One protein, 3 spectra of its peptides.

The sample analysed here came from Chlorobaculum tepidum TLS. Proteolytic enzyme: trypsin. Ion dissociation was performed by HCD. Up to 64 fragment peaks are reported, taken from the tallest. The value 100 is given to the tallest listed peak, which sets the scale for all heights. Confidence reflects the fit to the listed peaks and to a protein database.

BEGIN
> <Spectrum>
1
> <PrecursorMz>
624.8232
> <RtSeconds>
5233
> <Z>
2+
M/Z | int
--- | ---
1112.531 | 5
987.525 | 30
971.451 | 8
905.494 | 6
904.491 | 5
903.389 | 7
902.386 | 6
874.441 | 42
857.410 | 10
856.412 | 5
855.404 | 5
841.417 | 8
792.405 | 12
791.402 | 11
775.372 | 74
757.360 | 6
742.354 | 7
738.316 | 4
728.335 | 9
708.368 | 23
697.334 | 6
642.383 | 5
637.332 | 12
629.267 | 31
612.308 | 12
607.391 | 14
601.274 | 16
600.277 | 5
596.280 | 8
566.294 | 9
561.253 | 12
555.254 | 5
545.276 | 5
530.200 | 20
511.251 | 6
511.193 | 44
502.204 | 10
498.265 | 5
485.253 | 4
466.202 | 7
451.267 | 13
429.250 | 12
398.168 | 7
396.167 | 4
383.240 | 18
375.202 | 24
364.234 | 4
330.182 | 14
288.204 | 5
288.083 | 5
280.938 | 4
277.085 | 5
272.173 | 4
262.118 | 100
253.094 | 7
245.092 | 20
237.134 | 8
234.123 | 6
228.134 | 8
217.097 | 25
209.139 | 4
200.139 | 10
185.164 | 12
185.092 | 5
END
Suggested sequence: FNLVYNDHVK - very strong
Ion assignments:
| m/z | ion |
|---|---|
| 383.240 | y3 |
| 498.265 | y4 |
| 612.308 | y5 |
| 775.372 | y6 |
| 874.441 | y7 |
| 987.525 | y8 |
| 262.118 | b2 |
| 375.202 | b3 |
| 637.332 | b5 |
| 757.360 | y6-18 |
| 857.410 | y7-17 |
| 245.092 | b2-17 |
| 234.123 | a2 |
| 200.139 | internal-NL-28 |
| 209.139 | internal-HV-28 |
| 228.134 | internal-NL |
| 237.134 | internal-HV |
| 253.094 | internal-DH |
| 466.202 | internal-NDHV |
| 530.200 | internal-YNDH |
Apparently also in the isolation window: GDDAKEGTQLM[Oxidation]AADYLR, charge 3, m/z 623.96; its peaks: b3 288.083, y2 288.204, y3 451.267, y4 566.294, y6 708.368, y7 855.404, b9 902.386

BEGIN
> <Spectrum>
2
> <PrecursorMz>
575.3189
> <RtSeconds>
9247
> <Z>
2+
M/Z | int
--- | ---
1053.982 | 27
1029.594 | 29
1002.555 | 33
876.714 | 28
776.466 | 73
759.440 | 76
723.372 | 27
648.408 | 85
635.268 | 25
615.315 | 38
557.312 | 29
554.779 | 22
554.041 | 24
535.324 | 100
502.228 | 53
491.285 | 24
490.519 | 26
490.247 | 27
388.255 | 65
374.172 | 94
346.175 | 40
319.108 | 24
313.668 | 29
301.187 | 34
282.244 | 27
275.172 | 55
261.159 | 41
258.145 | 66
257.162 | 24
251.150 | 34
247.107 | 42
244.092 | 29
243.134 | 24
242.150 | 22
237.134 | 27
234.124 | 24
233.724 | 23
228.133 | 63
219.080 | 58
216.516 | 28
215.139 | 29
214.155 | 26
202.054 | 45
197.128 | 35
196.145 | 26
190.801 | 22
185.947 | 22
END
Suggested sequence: [Gln->pyro-Glu]-QYVQLFLQK - very strong
Ion assignments:
| m/z | ion |
|---|---|
| 275.172 | y2 |
| 388.255 | y3 |
| 535.324 | y4 |
| 648.408 | y5 |
| 776.466 | y6 |
| 374.172 | b3 |
| 502.228 | b4 |
| 615.315 | b5 |
| 257.162 | y2-18 |
| 258.145 | y2-17 |
| 759.440 | y6-17 |
| 247.107 | a2 |
| 346.175 | a3 |
| 214.155 | internal-QL-28 |
| 228.133 | internal-VQ |
| 242.150 | internal-QL |
| 261.159 | internal-LF |

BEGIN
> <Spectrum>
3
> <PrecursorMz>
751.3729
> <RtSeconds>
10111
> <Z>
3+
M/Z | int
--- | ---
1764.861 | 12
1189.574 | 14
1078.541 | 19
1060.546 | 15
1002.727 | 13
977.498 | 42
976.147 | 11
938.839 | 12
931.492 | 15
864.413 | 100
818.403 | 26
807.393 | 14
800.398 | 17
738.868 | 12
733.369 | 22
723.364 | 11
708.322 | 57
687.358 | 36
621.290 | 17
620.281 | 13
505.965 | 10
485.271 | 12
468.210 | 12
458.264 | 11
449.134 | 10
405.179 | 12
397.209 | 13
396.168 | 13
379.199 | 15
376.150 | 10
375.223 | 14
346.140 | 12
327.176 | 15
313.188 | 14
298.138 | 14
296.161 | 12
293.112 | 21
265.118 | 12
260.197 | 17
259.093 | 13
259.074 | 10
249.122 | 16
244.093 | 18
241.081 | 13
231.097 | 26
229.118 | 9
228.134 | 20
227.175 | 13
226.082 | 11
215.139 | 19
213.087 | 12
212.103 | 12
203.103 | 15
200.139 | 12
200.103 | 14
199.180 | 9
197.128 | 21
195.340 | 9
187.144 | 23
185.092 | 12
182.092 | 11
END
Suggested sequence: QALTFEQLNETLGVSMDDLK - very strong
Ion assignments:
| m/z | ion |
|---|---|
| 260.197 | y2 |
| 375.223 | y3 |
| 621.290 | y5 |
| 708.322 | y6 |
| 807.393 | y7 |
| 864.413 | y8 |
| 977.498 | y9 |
| 1078.541 | y10 |
| 200.103 | b2 |
| 313.188 | b3 |
| 818.403 | b7 |
| 931.492 | b8 |
| 1189.574 | y11-18 |
| 182.092 | b2-18 |
| 296.161 | b3-17 |
| 397.209 | b4-17 |
| 800.398 | b7-18 |
| 187.144 | internal-LT-28 |
| 197.128 | internal-LT-18 |
| 200.139 | internal-LN-28 |
| 203.103 | internal-ET-28 |
| 213.087 | internal-ET-18 |
| 215.139 | internal-LT |
| 226.082 | internal-NE-18 |
| 228.134 | internal-LN |
| 229.118 | internal-DL |
| 231.097 | internal-ET |
| 244.093 | internal-NE |
| 249.122 | internal-TF |
| 405.179 | internal-FEQ |
| 449.134 | internal-SMDD |

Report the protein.
Membrane-bound lytic murein transglycosylase, putative (CT0979, Q8KDR6).

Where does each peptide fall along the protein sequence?
FNLVYNDHVK (145-154), QALTFEQLNETLGVSMDDLK (343-362), QYVQLFLQK (388-396).

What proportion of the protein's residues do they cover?
Coverage: 39 of 536 residues, 7%.